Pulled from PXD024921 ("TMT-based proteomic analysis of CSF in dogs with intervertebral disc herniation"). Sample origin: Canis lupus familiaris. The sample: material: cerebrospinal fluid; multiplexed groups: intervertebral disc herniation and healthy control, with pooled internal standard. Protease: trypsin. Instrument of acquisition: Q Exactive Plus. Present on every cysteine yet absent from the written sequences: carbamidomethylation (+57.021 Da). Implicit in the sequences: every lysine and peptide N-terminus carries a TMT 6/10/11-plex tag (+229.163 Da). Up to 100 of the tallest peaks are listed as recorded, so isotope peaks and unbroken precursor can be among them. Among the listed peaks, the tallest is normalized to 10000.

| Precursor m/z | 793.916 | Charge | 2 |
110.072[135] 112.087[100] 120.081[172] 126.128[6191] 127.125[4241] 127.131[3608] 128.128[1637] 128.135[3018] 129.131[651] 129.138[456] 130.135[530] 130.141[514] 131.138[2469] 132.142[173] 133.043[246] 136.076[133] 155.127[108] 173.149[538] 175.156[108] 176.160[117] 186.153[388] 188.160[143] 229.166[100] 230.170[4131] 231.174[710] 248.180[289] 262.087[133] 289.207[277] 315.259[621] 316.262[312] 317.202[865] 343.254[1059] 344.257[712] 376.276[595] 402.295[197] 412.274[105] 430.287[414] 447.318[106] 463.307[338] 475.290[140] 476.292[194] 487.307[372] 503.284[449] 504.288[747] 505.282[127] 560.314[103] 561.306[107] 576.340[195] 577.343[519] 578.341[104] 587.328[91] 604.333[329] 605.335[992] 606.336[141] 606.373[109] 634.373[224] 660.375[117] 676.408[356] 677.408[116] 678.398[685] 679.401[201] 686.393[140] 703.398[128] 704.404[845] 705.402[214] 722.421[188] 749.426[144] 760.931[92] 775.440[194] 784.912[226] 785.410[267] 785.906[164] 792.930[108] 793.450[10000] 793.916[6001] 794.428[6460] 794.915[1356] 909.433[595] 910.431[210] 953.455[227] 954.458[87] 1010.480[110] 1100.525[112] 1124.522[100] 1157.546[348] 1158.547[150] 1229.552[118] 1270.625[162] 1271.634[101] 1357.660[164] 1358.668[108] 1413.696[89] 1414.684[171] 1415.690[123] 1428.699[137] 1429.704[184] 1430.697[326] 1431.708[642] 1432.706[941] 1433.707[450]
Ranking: {"SLGFCDTNSK": "high, 99%"}
PTMs: only the fixed ones
Matched intensity: 56%
Cleavages seen: 8 of 9
Stretches of unproven order: C5-D6
Identified fragments: 120.081 = imm F, 126.128 = reporter ion, 127.125 = reporter ion, 127.131 = reporter ion, 128.128 = reporter ion, 128.135 = reporter ion, 129.131 = reporter ion, 129.138 = reporter ion, 130.135 = reporter ion, 130.141 = reporter ion, 131.138 = reporter ion, 132.142 = reporter ion 13C, 133.043 = imm C(cam), 230.170 = tag ion, 231.174 = tag ion 13C, 289.207 = a1, 317.202 = b1, 376.276 = y1, 402.295 = a2, 412.274 = b2-H2O, 430.287 = b2, 463.307 = y2, 487.307 = b3, 634.373 = b4, 678.398 = y4, 679.401 = y4 13C, 784.912 = parent-H2O++, 785.410 = parent-NH3++, 785.906 = parent-NH3++ 13C, 793.916 = parent++, 909.433 = b6, 910.431 = b6 13C, 953.455 = y6, 954.458 = y6 13C, 1010.480 = b7, 1100.525 = y7, 1124.522 = b8, 1157.546 = y8, 1158.547 = y8 13C, 1270.625 = y9, 1271.634 = y9 13C